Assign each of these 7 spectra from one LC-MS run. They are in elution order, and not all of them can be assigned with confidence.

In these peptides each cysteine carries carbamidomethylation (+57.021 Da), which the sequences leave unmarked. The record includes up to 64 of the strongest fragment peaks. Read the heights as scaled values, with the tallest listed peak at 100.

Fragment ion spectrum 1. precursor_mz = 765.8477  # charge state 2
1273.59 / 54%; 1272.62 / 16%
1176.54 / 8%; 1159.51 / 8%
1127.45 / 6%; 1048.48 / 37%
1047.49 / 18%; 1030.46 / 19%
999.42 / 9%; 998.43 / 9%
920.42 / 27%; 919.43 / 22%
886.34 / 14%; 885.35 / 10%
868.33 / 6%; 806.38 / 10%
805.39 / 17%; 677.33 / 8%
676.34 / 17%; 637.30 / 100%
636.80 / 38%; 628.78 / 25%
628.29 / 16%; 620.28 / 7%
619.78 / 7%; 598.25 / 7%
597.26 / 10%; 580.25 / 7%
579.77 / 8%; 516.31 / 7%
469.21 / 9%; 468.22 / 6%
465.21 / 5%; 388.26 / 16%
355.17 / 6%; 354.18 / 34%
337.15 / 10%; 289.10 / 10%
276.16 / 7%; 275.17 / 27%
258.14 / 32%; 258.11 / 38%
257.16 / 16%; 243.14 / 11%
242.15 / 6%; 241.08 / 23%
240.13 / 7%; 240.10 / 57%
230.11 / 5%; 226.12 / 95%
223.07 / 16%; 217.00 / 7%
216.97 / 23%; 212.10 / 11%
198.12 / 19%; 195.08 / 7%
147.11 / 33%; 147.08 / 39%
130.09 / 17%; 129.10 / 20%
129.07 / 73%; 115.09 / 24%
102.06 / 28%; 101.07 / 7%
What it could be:
1) EQPQQN(+0.98)ECQIQK (fair)
2) EQPQQ(+0.98)NECQIQK (speculative)
Fragment annotation for the first candidate:
y1	147.11
y2	275.17
y3	388.26
y4	516.31
y5	676.34
y6	805.39
y7	920.42
y8	1048.48
y9	1176.54
y10	1273.59
y10(2+)	637.30
b2	258.11
y1-H2O	129.10
y1-NH3	130.09
y2-H2O	257.16
y2-NH3	258.14
y8-H2O	1030.46
y9-NH3	1159.51
y9-H2O(2+)	579.77
y9-NH3(2+)	580.25
y10-H2O(2+)	628.29
y10-NH3(2+)	628.78
b2-H2O	240.10
b2-NH3	241.08
b3-H2O	337.15
b4-H2O	465.21
a1	102.06
a2	230.11
int(QP-CO)	198.12
int(QP)	226.12
int(QI)	242.15
int(CQ)	289.10
int(QPQ)	354.18
int(PQQN(+0.98))	469.21
int(PQQN(+0.98)E)	598.25
immonium Q	101.07

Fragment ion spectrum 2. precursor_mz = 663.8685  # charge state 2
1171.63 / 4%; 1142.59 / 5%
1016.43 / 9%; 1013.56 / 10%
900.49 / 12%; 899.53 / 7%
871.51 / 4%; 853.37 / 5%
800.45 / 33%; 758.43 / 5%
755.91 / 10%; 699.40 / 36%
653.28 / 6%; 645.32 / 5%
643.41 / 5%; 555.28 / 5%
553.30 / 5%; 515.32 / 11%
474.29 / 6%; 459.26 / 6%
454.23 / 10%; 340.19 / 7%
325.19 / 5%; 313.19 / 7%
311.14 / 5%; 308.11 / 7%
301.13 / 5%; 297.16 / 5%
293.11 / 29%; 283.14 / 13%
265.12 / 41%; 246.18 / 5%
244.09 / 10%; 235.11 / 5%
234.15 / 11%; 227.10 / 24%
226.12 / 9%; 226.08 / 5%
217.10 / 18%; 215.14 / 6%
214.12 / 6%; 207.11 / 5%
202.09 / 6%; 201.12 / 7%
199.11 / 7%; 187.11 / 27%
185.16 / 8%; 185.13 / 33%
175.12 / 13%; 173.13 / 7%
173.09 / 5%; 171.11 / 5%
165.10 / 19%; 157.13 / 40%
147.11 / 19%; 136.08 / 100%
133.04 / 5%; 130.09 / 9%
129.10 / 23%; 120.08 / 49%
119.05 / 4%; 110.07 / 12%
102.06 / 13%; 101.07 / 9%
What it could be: not identified

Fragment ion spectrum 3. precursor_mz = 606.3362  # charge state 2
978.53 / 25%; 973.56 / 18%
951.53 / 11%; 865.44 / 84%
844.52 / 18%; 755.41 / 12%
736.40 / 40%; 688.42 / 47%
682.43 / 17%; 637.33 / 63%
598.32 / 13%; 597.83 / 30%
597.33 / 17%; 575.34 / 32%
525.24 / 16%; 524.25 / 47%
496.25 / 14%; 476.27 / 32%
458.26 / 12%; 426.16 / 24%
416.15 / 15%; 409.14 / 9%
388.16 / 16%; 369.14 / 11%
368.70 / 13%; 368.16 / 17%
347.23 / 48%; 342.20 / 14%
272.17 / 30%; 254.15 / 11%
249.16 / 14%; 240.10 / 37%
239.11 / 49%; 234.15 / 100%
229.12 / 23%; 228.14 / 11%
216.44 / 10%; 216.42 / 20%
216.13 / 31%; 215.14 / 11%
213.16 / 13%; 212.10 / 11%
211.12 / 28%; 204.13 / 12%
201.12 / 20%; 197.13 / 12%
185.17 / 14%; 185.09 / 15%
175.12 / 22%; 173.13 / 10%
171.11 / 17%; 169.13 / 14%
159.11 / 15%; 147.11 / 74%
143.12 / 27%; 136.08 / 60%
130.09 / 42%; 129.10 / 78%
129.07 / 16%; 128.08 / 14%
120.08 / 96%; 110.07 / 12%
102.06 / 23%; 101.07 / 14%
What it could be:
1) QQE(-18.01)GVIVELSK (fair)
2) QQE(-18.01)GVIVEISK (speculative)
Fragment annotation for the first candidate:
y1	147.11
y2	234.15
y3	347.23
y4	476.27
y5	575.34
y6	688.42
y8	844.52
b3	368.16
b5	524.25
b6	637.33
b7	736.40
b8	865.44
b9	978.53
y1-H2O	129.10
y1-NH3	130.09
y2-H2O	216.13
y4-H2O	458.26
b2-H2O	239.11
b2-NH3	240.10
a1	101.07
a5	496.25
precursor-H2O(2+)	597.33
precursor-NH3(2+)	597.83
int(LS-CO)	173.13
int(VI-CO)	185.17
int(LS)	201.12
int(VI)	213.16
int(VE)	229.12
int(IVE)	342.20
immonium E	102.06

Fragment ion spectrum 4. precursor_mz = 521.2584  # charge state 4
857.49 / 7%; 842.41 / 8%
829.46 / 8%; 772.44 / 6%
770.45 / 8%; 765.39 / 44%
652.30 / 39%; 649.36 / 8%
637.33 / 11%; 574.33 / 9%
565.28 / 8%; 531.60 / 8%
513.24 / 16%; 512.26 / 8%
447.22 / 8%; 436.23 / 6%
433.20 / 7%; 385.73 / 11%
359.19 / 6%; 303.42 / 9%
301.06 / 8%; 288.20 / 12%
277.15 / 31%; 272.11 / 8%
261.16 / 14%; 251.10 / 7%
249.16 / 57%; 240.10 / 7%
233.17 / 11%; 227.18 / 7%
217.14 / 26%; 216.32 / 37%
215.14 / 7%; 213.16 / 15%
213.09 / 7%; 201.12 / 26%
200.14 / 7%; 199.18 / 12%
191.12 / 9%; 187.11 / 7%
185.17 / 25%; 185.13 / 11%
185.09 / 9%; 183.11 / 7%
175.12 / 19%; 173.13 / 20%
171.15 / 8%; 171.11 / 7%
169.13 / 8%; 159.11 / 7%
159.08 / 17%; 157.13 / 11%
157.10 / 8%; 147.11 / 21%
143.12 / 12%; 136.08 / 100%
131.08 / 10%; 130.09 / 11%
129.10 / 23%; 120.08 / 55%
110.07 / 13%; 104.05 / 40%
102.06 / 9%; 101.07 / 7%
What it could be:
1) ASMISPDFVGHTVAVHN(+0.98)GNK (speculative)
2) ASMISPDFVGHTVAVHNGN(+0.98)K (speculative)
Fragment annotation for the first candidate:
y1	147.11
y2(2+)	131.08
y4	433.20
y15(3+)	531.60
b2	159.08
y1-H2O	129.10
y1-NH3	130.09
y6-NH3	652.30
b3-H2O	272.11
immonium M	104.05
immonium H	110.07
immonium F	120.08

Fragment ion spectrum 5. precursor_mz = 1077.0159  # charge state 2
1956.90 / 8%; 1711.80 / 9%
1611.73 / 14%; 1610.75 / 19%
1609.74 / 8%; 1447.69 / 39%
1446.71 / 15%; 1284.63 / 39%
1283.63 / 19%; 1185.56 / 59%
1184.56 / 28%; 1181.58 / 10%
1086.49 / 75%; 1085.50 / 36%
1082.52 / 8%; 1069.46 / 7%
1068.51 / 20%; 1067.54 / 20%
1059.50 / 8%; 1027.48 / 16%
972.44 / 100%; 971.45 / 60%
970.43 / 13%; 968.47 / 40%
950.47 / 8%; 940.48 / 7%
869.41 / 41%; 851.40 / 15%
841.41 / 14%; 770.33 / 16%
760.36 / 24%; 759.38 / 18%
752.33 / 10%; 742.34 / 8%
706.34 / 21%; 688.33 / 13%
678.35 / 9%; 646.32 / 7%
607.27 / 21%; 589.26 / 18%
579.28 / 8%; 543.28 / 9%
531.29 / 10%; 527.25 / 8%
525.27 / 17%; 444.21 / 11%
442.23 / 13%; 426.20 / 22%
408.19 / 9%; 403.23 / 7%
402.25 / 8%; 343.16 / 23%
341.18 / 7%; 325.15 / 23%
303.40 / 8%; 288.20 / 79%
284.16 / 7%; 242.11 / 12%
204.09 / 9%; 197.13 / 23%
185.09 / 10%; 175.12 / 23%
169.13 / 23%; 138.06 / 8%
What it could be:
1) VPSGTTYYVVNPDNN(+0.98)ENLR (fair)
2) VPSGTTYYVVNPDNNEN(+0.98)LR (speculative)
Fragment annotation for the first candidate:
y1	175.12
y2	288.20
y3	402.25
y4	531.29
y5	646.32
y6	760.36
y8	972.44
y9	1086.49
y10	1185.56
y11	1284.63
y12	1447.69
y13	1610.75
y14	1711.80
y17	1956.90
y18(2+)	1027.48
b2	197.13
b3	284.16
b4	341.18
b5	442.23
b6	543.28
b7	706.34
b8	869.41
b9	968.47
b10	1067.54
b11	1181.58
y6-H2O	742.34
y9-NH3	1069.46
b6-H2O	525.27
b7-H2O	688.33
b8-H2O	851.40
b9-H2O	950.47
a2	169.13
a7	678.35
a8	841.41
a9	940.48
precursor-NH3(2+)	1068.51
int(PS)	185.09
int(PSG)	242.11
int(PSGT)	343.16
int(VNPD)	426.20
int(PSGTT)	444.21
int(TYYV)	527.25
int(PSGTTY)	607.27

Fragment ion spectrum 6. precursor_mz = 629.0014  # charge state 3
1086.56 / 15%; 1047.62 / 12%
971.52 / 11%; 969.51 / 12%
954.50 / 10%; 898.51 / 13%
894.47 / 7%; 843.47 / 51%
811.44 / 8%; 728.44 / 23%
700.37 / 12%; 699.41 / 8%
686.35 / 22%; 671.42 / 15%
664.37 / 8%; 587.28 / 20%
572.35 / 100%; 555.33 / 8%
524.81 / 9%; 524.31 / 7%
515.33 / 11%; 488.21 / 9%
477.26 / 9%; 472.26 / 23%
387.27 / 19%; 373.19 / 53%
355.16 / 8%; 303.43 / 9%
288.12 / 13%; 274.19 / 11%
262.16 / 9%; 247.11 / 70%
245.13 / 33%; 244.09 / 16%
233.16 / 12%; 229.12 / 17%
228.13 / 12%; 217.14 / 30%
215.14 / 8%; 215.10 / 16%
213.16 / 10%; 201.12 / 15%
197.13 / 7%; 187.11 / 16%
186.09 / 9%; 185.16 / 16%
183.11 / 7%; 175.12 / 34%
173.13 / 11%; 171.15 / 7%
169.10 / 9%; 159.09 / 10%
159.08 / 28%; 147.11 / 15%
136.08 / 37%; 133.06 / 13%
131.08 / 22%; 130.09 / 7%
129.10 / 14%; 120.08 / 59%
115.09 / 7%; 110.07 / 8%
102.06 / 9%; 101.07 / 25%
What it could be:
1) VDPFQVLDQN(+0.98)GVGQLVR (firm)
Fragment annotation:
y1	175.12
y2	274.19
y3	387.27
y4	515.33
y5	572.35
y6	671.42
y7	728.44
y8	843.47
y9	971.52
y10	1086.56
b2	215.10
b5	587.28
b6	686.35
y9-NH3	954.50
a2	187.11
int(PFQ)	373.19
int(PFQV)	472.26
int(DPFQ)	488.21
immonium Q	101.07
immonium F	120.08

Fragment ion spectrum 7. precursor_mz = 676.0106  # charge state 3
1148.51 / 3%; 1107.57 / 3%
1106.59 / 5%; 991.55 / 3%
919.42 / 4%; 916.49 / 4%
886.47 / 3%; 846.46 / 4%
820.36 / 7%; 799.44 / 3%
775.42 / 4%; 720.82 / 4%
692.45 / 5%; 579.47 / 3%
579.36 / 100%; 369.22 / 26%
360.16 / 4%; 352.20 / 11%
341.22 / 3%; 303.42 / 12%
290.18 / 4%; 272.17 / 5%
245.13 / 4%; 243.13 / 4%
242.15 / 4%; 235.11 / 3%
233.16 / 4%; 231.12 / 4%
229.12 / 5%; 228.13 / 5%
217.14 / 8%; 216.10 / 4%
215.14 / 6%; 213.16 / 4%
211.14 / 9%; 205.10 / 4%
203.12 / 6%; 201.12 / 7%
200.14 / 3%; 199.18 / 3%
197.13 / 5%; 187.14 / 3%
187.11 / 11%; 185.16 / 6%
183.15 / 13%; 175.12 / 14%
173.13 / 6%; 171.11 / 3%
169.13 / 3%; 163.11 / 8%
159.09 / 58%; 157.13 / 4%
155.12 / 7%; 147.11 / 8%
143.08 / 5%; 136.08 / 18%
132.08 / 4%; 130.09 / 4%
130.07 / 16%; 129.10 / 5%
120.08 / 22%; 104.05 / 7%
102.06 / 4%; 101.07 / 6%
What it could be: unknown

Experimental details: enzyme=trypsin. The fragments were produced by HCD.